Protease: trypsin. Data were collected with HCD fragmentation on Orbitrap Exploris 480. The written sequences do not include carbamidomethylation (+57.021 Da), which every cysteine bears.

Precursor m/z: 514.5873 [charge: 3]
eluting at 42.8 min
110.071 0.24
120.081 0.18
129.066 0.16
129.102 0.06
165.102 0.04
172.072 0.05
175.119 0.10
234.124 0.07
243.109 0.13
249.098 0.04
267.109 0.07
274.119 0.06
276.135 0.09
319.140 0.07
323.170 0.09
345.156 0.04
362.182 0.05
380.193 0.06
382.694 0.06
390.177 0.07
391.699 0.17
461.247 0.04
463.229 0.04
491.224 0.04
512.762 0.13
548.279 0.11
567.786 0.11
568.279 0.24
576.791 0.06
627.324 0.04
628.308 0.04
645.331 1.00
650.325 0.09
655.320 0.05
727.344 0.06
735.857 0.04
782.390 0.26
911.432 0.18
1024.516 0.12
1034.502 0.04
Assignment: AGNFQLEHPSQSAR, confident, 99%
Modified residues: none | Precursor mass error: +1.2 ppm | Share of listed intensity explained: 90% | Bond coverage: 11 of 13 | Measured neutral mass: 1540.740 Da | Order not fixed by the main ion series: Q11-A13
Marked peaks: H immonium at 110.071, F immonium at 120.081, b2 at 129.066, int. GN at 172.072, y1 at 175.119, b3 at 243.109, int. EH-18 at 249.098, int. EH at 267.109, int. FQ at 276.135, int. GNF at 319.140, y6(2+) at 323.170, a4 at 362.182, int. LEH at 380.193, y7-18(2+) at 382.694, b4 at 390.177, y7(2+) at 391.699, y4 at 461.247, y9(2+) at 512.762, y5 at 548.279, y10-18(2+) at 567.786, y10-17(2+) at 568.279, y10(2+) at 576.791, y6-18 at 627.324, y6-17 at 628.308, y6 at 645.331, y11(2+) at 650.325, y13-17(2+) at 727.344, y13(2+) at 735.857, y7 at 782.390, y8 at 911.432, y9 at 1024.516